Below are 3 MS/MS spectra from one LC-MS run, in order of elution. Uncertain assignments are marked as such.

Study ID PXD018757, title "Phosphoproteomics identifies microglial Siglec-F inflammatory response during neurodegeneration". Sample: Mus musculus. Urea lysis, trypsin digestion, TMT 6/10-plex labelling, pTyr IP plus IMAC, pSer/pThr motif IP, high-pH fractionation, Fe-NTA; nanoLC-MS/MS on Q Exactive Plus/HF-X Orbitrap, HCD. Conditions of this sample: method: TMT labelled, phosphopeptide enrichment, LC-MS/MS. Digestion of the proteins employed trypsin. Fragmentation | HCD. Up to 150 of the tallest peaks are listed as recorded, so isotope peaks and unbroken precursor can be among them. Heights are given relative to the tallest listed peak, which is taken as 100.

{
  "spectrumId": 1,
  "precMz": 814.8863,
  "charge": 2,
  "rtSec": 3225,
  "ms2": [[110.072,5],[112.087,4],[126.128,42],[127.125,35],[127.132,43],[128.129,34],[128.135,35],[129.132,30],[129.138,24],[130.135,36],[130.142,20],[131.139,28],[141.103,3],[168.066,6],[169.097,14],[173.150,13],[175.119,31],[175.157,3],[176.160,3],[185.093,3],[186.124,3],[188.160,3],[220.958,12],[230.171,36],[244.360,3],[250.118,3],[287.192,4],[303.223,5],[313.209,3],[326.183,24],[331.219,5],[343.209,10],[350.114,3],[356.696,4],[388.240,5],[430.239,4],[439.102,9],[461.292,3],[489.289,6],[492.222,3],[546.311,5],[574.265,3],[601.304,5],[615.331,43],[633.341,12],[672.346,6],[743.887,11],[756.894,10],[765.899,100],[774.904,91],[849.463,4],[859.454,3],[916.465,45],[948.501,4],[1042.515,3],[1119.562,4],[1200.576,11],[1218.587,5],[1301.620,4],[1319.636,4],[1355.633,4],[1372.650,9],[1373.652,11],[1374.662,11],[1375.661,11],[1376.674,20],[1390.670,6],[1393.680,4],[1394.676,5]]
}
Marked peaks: 175.119 (y1 +R), 343.209 (y3 +PA), 430.239 (y4 +S), 601.304 (y6 +GN), 672.346 (y7 +A), 916.465 (y9 +PF), 331.219 (b1 +[TMT6plex]-T), 388.240 (b2 +G), 489.289 (b3 +T), 546.311 (b4 +G), 326.183 (y3-17), 1042.515 (y11-98), 1200.576 (y13-98), 615.331 (b5-98), 859.454 (b7-98), 303.223 (a1), 461.292 (a3), 765.899 (prec-98^2+), 141.103 (int PA-28), 169.097 (int PA), 185.093 (int SP), 574.265 (int PFAGNS), 112.087 (imm(R-17)), 230.171 (cleaved tag), 126.128 (tag reporter), 127.125 (tag reporter), 127.132 (tag reporter), 128.129 (tag reporter), 128.135 (tag reporter), 129.132 (tag reporter), 129.138 (tag reporter), 130.135 (tag reporter), 130.142 (tag reporter), 131.139 (tag reporter)
Candidate: [TMT6plex]-TGTGS[Phospho]PFAGNSPAR
Conf.: high
Also possible: none
Monoisotopic mass: 1627.7558 Da
Protein: Zinc finger CCCH domain-containing protein 4 (Zc3h4, Q6ZPZ3)

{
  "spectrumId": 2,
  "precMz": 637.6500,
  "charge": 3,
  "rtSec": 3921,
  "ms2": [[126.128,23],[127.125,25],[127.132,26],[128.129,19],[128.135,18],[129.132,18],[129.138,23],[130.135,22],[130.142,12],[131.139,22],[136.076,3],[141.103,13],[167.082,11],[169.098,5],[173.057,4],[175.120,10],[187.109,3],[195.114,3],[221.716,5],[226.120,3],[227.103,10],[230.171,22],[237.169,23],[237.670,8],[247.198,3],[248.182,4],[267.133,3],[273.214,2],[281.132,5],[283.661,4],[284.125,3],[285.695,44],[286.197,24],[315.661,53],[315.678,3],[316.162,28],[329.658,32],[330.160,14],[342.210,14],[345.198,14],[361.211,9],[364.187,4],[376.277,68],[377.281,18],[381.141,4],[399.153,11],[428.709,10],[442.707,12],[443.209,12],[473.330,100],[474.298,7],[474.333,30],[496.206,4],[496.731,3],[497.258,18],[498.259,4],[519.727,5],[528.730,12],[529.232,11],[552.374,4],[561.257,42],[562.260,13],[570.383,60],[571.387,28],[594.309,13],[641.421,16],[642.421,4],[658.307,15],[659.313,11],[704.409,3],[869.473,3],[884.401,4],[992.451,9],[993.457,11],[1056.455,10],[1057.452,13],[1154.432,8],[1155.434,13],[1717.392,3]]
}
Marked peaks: 376.277 (y1 +K[TMT6plex]), 315.661 (y3^2+ +SS[Phospho]), 399.153 (y4^2+ +S[Phospho]), 570.383 (b3 +[TMT6plex]-LAR), 285.695 (b3^2+), 552.374 (b3-18), 126.128 (tag reporter), 127.125 (tag reporter), 127.132 (tag reporter), 128.129 (tag reporter), 128.135 (tag reporter), 129.132 (tag reporter), 129.138 (tag reporter), 130.135 (tag reporter), 130.142 (tag reporter), 131.139 (tag reporter), 286.197 (b3^2+ M+1), 316.162 (y3^2+ M+1), 377.281 (y1 M+1), 571.387 (b3 M+1)
Candidate: [TMT6plex]-LARRAEMGS[Phospho]SS[Phospho]K[TMT6plex]
Conf.: very low
Also possible: [TMT6plex]-LARRAEMGSS[Phospho]S[Phospho]K[TMT6plex], very low; [TMT6plex]-LARRAEMGS[Phospho]S[Phospho]SK[TMT6plex], very low
The fragments leave the site open.

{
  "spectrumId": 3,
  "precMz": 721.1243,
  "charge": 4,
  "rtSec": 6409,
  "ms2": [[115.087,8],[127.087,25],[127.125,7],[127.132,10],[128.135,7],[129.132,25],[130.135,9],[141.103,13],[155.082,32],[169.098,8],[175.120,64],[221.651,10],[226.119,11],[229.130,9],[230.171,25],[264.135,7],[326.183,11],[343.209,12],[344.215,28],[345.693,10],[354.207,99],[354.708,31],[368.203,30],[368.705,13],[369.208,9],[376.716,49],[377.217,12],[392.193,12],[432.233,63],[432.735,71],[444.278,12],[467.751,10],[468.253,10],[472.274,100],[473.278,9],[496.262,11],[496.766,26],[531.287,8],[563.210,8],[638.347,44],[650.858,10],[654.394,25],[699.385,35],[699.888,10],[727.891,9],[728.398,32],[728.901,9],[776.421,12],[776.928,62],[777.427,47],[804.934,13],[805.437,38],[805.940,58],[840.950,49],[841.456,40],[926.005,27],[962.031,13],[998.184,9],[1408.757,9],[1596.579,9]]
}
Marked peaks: 175.120 (y1 +R), 343.209 (y3 +PA), 654.394 (y6 +PTI), 650.858 (y13^2+), 699.385 (y14^2+ +P), 727.891 (y15^2+ +G), 776.421 (y16^2+ +P), 804.934 (y17^2+ +G), 344.215 (b1 +[TMT6plex]-N), 472.274 (b2 +Q), 229.130 (y2-17), 326.183 (y3-17), 638.347 (b4-98), 444.278 (a2), 226.119 (int AGP), 230.171 (cleaved tag), 127.125 (tag reporter), 127.132 (tag reporter), 128.135 (tag reporter), 129.132 (tag reporter), 130.135 (tag reporter), 473.278 (b2 M+1), 699.888 (y14^2+ M+1)
Candidate: [TMT6plex]-NQPS[Phospho]PQAGLAGPGPAGYGAARPTIPAR
Conf.: fairly high
Also possible: none
Monoisotopic mass: 2880.4599 Da
Protein: Synaptojanin-1 (Synj1, Q8CHC4)